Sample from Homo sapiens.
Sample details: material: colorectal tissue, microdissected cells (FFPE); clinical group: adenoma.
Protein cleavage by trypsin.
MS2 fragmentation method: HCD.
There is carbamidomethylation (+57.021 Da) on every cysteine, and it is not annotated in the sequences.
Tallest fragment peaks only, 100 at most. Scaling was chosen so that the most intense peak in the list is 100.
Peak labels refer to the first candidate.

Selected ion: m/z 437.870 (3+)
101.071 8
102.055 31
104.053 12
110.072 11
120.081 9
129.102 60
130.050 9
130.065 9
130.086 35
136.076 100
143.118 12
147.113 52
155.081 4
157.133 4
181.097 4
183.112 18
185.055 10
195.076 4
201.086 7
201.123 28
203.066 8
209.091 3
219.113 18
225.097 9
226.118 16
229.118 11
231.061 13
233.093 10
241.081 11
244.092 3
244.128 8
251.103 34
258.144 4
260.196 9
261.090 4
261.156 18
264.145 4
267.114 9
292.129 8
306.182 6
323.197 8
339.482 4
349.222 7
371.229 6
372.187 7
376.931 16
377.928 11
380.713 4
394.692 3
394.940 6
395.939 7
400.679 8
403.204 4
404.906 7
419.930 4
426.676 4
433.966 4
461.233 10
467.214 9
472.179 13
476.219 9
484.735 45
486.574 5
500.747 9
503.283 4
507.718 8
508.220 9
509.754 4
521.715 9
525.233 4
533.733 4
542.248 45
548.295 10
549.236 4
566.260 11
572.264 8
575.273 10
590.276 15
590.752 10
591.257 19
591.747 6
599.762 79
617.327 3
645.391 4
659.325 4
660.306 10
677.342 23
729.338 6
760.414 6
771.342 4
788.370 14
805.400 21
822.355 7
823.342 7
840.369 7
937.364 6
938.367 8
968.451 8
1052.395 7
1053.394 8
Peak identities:
147.113  y1
261.156  y2
548.295  y4
677.342  y5
805.400  y6
403.204  y6^2
484.735  y7^2
542.248  y8^2
599.762  y9^2
229.118  b2
129.102  y1-H2O
130.086  y1-NH3
244.128  y2-NH3
659.325  y5-H2O
788.370  y6-NH3
394.692  y6-NH3^2
476.219  y7-NH3^2
533.733  y8-NH3^2
590.752  y9-H2O^2
201.123  a2
203.066  internal DD-CO
231.061  internal DD
292.129  internal YQ
101.071  imm. Q
102.055  imm. E
104.053  imm. M
136.076  imm. Y
Candidate sequences:
- LDDYQERMNK (very strong)
Modifications: none | Elemental formula: C54H86N16O20S | Theoretical neutral mass: 1310.5925 Da | Matched intensity: 53% | Bond coverage: 8 of 9 | Observed mass: 1310.588 Da